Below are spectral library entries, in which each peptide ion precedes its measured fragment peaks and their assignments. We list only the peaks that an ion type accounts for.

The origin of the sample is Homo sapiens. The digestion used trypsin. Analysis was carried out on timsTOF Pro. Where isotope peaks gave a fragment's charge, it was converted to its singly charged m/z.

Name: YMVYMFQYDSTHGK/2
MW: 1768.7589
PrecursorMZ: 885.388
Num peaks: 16
267.115 44 a2
295.112 72 b2
341.195 28 y3
394.179 68 b3
442.180 24 YMF internal
442.238 26 y4
529.248 14 a4
529.273 48 y5
541.247 28 VYMF internal
557.249 36 b4
644.294 47 y6
807.363 79 y7
935.423 68 y8
1082.492 100 y9
1213.525 44 y10
1376.613 55 y11
Confidence: very high

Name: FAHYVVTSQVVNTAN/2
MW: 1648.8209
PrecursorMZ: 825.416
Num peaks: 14
416.215 15 VTSQ internal
419.183 24 y4
517.257 71 b9^2
519.235 57 b4
618.305 82 b5
717.375 77 b6
723.875 44 b13^2
814.406 22 y8-H2O
818.408 15 b7
887.441 27 b8-H2O
1015.511 30 b9-H2O
1033.512 100 b9
1132.573 26 b10
1428.721 88 b13-H2O
Confidence: very high